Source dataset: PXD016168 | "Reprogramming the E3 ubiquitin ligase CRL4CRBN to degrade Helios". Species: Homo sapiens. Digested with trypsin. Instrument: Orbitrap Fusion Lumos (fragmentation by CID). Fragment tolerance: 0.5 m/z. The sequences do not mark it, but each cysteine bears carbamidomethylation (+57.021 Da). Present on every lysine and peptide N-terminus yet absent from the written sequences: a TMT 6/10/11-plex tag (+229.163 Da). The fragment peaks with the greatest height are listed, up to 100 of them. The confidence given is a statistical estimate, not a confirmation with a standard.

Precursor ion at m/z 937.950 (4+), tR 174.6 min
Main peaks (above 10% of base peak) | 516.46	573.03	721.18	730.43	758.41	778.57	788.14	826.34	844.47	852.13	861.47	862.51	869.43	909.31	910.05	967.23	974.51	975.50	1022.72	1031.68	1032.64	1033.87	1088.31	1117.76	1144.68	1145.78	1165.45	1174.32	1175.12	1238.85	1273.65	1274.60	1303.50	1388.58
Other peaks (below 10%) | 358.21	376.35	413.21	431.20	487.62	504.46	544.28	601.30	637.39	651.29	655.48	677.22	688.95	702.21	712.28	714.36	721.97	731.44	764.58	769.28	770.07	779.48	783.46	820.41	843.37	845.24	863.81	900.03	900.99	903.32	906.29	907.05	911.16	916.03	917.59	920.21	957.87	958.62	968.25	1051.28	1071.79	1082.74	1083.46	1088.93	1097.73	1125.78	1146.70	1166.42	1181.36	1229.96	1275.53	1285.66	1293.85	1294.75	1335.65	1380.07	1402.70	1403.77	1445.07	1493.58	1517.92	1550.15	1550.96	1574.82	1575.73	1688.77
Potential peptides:
- VTGNEMLGLEEGDLEDDFDPAQHDQLM(+15.99)QK (99%)
Modifications: oxidation on M27
Chemical formula: C153[13C]8H252N38[15N]2O58S2
Monoisotopic mass: 3747.7650 Da
Explained intensity: 66%
Protein match: Protein KRI1 homolog (KRI1, Q8N9T8)
Location: 371-399
Taxon: Homo sapiens
Observed mass: 3747.771 Da
Peaks accounted for: 376.35 [y1] | 516.46 [b8++] | 573.03 [y7++ or b9++] | 601.30 [b4] | 721.18 [y10++] | 730.43 [b5] | 731.44 [b5 iso1] | 764.58 [y4] | 778.57 [y11++] | 783.46 [y18+++] | 788.14 [b13++] | 826.34 [y19+++] | 844.47 [b14++ or b6-NH3] | 852.13 [y12++] | 861.47 [b6] | 862.51 [b6 iso1] | 869.43 [y20+++] | 909.31 [b15++ or y13++] | 967.23 [y14++] | 974.51 [b7] | 975.50 [b7 iso1] | 1022.72 [y15-H2O++] | 1031.68 [y15++] | 1088.31 [y16++ or y26+++] | 1097.73 [b18++] | 1144.68 [y7 or b9] | 1174.32 [y18++] | 1238.85 [y19++] | 1273.65 [b10] | 1274.60 [b10 iso1] | 1303.50 [y20++ or b22++] | 1388.58 [y22++] | 1402.70 [b11] | 1403.77 [b11 iso1]